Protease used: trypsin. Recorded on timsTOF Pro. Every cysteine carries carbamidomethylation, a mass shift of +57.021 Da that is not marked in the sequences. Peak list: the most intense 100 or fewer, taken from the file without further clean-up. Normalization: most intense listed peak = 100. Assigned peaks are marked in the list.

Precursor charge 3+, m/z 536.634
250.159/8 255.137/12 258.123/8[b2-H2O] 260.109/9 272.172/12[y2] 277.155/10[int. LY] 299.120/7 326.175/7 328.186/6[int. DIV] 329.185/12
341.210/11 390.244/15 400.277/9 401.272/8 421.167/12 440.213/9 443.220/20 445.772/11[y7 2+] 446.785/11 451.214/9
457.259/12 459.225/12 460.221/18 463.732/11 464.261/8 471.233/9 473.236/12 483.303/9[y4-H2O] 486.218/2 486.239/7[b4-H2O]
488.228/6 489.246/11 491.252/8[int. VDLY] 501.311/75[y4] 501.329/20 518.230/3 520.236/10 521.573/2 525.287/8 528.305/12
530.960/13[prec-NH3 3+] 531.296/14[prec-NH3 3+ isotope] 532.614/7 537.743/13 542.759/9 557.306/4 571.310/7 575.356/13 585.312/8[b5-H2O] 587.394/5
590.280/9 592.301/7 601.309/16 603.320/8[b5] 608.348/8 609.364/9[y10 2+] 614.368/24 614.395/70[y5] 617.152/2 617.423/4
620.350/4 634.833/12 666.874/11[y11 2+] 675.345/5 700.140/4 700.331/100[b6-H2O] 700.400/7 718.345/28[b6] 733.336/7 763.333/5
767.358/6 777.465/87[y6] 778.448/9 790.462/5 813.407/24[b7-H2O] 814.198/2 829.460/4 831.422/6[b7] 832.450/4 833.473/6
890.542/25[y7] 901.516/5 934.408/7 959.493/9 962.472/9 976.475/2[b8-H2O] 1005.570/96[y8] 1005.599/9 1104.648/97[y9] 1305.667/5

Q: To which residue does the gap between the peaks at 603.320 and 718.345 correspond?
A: The gap comes to 115.025. The residue that fits is aspartate (D), residue mass 115.027.

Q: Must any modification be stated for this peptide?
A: None to report.

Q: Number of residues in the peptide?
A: 13 residues long.

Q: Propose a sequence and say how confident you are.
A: QFDIVDLYITKPR [high, 99%]

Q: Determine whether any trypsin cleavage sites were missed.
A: None were missed.

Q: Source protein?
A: Uncharacterized protein (BKM63_07670, A0A1J7BVU3), residues 443 to 455.

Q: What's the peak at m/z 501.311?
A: m/z: 501.311 | Ion: y4 | Description: the last 4 residues (TKPR), charge 1+